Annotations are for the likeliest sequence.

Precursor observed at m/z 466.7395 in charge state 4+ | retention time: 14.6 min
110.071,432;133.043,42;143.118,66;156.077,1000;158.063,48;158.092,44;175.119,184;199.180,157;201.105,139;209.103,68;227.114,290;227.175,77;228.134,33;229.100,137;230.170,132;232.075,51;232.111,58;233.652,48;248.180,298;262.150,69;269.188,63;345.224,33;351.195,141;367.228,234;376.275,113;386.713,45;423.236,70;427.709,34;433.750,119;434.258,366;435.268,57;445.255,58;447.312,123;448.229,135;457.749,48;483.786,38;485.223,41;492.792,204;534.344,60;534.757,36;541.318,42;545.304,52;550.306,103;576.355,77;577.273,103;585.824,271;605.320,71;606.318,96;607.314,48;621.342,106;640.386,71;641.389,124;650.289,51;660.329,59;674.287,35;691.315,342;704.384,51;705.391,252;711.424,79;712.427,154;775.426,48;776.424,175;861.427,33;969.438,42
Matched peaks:
  110.07 Imm-H
  133.04 Imm-C(cam)
  158.09 y1-NH3
  175.12 y1
  230.17 cleaved tag
  233.65 b2²⁺
  345.22 y3
  367.23 b1
  427.71 y8²⁺
  485.22 y9²⁺
  534.76 y10²⁺
  545.30 y5
  650.29 y12²⁺
  660.33 y6
  691.32 y13-NH3²⁺
  969.44 y9
Best candidate: [TMT6plex]-HVVAC[Carbamidomethyl]VDGHDAEAVR (confidence 99%)
Monoisotopic mass: 1862.9260 Da
Precursor error: +1.5 ppm
Cleavages seen: 10 of 14
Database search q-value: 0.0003
Protein's organism: Oceanidesulfovibrio marinus
Neutral mass: 1862.929 Da
Cleavage: one end was not made by the enzyme
Residues whose order the peaks leave open: A4-C5, G8-H9, A11-E12, A13-V14

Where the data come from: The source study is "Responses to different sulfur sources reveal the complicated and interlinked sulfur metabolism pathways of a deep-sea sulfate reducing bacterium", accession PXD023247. Species sampled: Oceanidesulfovibrio marinus. Conditions of this sample: run type: fraction series; strain: CS1; material: cells. The digest was prepared with trypsin. Instrument used: Q Exactive Plus. Fragmentation used: HCD.